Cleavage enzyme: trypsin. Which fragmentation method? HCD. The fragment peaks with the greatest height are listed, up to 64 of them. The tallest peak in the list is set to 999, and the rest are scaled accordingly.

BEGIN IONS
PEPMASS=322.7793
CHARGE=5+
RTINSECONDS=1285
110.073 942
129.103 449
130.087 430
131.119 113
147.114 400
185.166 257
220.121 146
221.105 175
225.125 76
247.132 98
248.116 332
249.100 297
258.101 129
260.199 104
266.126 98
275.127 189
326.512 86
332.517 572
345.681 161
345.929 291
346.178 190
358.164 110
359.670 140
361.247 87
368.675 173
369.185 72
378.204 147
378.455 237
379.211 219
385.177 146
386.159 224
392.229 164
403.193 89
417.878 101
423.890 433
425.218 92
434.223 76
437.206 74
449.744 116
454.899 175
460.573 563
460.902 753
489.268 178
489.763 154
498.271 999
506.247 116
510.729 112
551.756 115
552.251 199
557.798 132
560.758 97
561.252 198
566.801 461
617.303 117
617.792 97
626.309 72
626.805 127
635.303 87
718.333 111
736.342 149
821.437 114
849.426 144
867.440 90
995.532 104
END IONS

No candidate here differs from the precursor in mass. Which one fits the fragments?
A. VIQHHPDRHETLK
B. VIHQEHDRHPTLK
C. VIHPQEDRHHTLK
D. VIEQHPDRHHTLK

Answer: A (VIQHHPDRHETLK).

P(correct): 99%
Explained peaks: {"110.073": "imm. H", "129.103": "y1-H2O", "130.087": "y1-NH3", "147.114": "y1", "185.166": "a2", "247.132": "internal HH-CO", "260.199": "y2", "266.126": "internal QH", "275.127": "internal HH", "332.517": "y8³⁺", "361.247": "y3", "378.204": "y9³⁺", "379.211": "internal IQH", "392.229": "y6²⁺", "423.890": "y10³⁺", "449.744": "y7²⁺", "489.268": "y8-H2O²⁺", "498.271": "y8²⁺", "557.798": "y9-H2O²⁺", "566.801": "y9²⁺", "736.342": "internal PDRHET", "995.532": "y8"}